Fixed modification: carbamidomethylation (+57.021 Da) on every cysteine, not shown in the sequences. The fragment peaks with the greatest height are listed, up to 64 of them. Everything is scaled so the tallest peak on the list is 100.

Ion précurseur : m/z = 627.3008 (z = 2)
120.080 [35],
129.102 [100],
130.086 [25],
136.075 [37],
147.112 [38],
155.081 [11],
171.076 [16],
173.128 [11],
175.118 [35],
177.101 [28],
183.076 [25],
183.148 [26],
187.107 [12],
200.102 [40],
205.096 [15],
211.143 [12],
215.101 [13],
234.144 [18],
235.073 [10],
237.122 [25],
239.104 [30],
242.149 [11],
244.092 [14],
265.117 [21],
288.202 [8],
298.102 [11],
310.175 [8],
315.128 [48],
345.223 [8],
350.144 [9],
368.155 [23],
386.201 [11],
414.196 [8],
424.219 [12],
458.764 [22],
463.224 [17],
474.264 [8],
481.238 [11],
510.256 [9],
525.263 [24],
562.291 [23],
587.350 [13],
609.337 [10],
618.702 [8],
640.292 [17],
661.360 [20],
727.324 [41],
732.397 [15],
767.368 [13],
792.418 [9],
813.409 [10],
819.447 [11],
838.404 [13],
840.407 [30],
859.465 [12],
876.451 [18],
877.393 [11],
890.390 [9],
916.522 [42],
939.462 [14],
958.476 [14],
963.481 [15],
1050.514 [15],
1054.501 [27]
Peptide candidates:
1. AQDVISN(+0.98)TNYK (prob. 0.99)
Calculated monoisotopic mass: 1252.5935 Da; Matched intensity: 41%; Source protein: Nebulin (Neb, A0A571BF58); Protein positions: 1147-1157; Organism: Mus musculus; Measured neutral mass: 1252.587 Da; Order not fixed by the main ion series: A1-Q2
Identified fragments: 147.112 is y1, 310.175 is y2, 424.219 is y3, 525.263 is y4, 640.292 is y5, 727.324 is y6, 840.407 is y7, 1054.501 is y9, 200.102 is b2, 315.128 is b3, 414.196 is b4, 129.102 is y1-H2O, 130.086 is y1-NH3, 183.076 is b2-NH3, 298.102 is b3-NH3, 510.256 is b5-NH3, 386.201 is a4, 136.075 is Y immonium

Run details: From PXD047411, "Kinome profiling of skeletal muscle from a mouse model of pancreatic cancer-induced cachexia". The material is from Mus musculus. Experimental condition: strain: C57BL/6J; material: quadriceps muscle; extract: multiplexed kinase inhibitor bead enrichment. Proteins were proteolysed with trypsin. Acquired on Q Exactive HF with HCD.